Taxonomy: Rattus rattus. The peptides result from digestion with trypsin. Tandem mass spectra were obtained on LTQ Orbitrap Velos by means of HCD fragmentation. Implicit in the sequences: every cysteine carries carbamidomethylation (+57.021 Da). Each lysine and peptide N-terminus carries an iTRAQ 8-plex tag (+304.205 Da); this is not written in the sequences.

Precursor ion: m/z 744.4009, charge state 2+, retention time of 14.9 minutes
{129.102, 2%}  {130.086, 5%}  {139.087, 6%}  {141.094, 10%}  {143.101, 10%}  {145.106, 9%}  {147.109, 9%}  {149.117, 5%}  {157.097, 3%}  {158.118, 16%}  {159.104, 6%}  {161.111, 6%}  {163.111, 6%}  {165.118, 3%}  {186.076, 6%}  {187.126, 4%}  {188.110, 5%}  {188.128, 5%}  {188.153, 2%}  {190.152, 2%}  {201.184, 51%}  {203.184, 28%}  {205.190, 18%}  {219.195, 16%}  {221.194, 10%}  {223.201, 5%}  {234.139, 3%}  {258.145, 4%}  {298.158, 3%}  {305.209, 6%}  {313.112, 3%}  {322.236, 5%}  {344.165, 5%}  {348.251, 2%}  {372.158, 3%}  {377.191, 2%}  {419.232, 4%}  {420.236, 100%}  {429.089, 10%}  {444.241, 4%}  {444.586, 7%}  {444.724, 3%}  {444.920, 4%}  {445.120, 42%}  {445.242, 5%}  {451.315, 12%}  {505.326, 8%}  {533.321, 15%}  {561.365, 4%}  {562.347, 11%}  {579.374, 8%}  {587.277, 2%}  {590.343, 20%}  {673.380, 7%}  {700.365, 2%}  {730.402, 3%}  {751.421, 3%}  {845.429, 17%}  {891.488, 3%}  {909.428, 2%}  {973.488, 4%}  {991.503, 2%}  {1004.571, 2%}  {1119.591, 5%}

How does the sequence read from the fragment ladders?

The precursor ion at m/z 744.4009 carries charge 2+, so its neutral mass is 1486.787 Da.

The y-ion series, read from the C-terminus, with a start of 19.018 (water plus a proton):
y1 451.315: +432.297 = K(+304.21)
y2 579.374: +128.059 = Q
y4 751.421: +172.047 = a gap that fits D + G (order open)
Beyond the last y ion, up to the whole peptide (MH+): 736.37 = residues not identified by this step

Reading from the N-terminal end, the b series starts at a proton (1.007):
b1 420.236: +419.229 = D with the terminal +304.21
b2 533.321: +113.085 = L/I
b3 590.343: +57.022 = G
b 909.428: +319.085 = residues not identified by this step
Step from the last b ion to MH+ less water: 560.36 = a gap that fits K(+304.21) + Q (order open)

Across the two ladders, b 590.343 to the complement of y 751.421: 147.04 = M(+15.99)

Combined: DLGM(ox)[172.047 Da]QK. These steps give only the mass of each gap. I and L are not distinguished.

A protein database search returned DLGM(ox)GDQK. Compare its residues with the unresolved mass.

GD accounts for the 172.047 gap (calc. 172.048).
Total: 1486.791 Da calculated, 1486.787 Da from the precursor.

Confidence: very strong, 99%
Fragment ions: 305.209 is cleaved tag; 420.236 is b1; 451.315 is y1; 505.326 is a2; 533.321 is b2; 561.365 is y2-H2O; 562.347 is a3; 579.374 is y2; 590.343 is b3; 673.380 is b4-CH4SO; 730.402 is b5-CH4SO; 751.421 is y4; 845.429 is b6-CH4SO; 891.488 is y6-CH4SO; 909.428 is b6; 973.488 is b7-CH4SO; 1004.571 is y7-CH4SO